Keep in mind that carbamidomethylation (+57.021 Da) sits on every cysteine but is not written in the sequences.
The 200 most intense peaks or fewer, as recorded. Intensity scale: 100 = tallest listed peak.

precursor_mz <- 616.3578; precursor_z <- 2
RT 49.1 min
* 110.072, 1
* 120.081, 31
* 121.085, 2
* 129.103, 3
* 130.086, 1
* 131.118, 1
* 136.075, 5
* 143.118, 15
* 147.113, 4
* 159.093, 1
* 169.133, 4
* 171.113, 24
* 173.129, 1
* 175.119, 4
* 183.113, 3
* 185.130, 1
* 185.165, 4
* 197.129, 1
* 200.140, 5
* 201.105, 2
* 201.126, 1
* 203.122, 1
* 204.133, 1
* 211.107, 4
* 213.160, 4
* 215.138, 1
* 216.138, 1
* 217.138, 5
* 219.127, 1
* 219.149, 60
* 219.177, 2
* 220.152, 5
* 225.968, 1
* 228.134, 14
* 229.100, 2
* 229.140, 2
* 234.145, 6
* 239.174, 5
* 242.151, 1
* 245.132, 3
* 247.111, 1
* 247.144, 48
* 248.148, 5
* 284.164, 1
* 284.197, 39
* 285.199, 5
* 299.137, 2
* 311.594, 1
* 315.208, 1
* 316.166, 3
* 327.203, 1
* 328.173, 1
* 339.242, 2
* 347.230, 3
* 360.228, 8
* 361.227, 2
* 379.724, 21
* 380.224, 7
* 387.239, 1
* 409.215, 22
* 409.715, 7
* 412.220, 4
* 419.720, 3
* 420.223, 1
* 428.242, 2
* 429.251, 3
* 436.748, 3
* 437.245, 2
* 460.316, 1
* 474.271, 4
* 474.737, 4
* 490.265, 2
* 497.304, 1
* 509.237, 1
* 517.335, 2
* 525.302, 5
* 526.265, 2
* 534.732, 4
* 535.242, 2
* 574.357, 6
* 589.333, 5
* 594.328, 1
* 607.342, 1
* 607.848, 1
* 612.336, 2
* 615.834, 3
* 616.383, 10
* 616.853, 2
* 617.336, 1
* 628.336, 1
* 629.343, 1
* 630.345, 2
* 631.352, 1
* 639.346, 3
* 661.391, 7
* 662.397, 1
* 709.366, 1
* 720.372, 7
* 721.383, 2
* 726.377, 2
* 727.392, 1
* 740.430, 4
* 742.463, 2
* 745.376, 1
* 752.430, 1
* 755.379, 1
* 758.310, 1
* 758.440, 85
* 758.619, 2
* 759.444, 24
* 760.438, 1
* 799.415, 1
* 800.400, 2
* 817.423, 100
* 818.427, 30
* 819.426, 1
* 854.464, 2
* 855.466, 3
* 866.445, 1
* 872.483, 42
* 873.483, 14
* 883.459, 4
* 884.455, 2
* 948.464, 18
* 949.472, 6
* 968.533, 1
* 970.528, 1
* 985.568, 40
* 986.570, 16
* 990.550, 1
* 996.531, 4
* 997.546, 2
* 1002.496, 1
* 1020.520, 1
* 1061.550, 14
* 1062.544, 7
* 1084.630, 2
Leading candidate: FVINPSGGLLSK, 0.99
Modifications: none
Molecular formula: C57H94N14O16
Calculated monoisotopic mass: 1230.6972 Da
Residues the ladder does not order: none
Ions assigned: 120.081 [imm F]; 121.085 [imm F isotope]; 129.103 [y1-H2O+]; 130.086 [y1-NH3+]; 147.113 [y1+]; 185.165 [internal VI-CO]; 200.140 [internal IN-CO]; 213.160 [internal VI]; 219.149 [a2+]; 220.152 [a2+ isotope]; 228.134 [internal IN]; 234.145 [y2+]; 247.144 [b2+]; 248.148 [b2+ isotope]; 299.137 [internal NPS]; 327.203 [internal VIN]; 347.230 [y3+]; 360.228 [b3+]; 379.724 [y8++]; 380.224 [y8++ isotope]; 412.220 [internal INPS]; 436.748 [y9++]; 437.245 [y9++ isotope]; 460.316 [y4+]; 474.271 [b4+]; 517.335 [y5+]; 525.302 [internal PSGGLL]; 574.357 [y6+]; 661.391 [y7+]; 662.397 [y7+ isotope]; 740.430 [y8-H2O+]; 755.379 [b8-NH3+]; 758.440 [y8+]; 759.444 [y8+ isotope]; 872.483 [y9+]; 873.483 [y9+ isotope]; 968.533 [y10-NH3+]; 985.568 [y10+]; 986.570 [y10+ isotope]; 1084.630 [y11+]
Probable co-eluting peptide: AVLMPMVESVR (2+), giving 171.113 [b2+]; 175.119 [y1+]; 284.197 [b3+]; 490.265 [y4+]; 589.333 [y5+]; 720.372 [y6+]; 817.423 [y7+]; 948.464 [y8+]; 1061.550 [y9+]

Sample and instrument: The sample under study is from Scophthalmus maximus. Sample conditions: material: liver lipid droplets; time: 48 hours post-injection; treatment: PBS injection (control). Digested with trypsin. MS instrument: Q Exactive HF | fragmentation: HCD.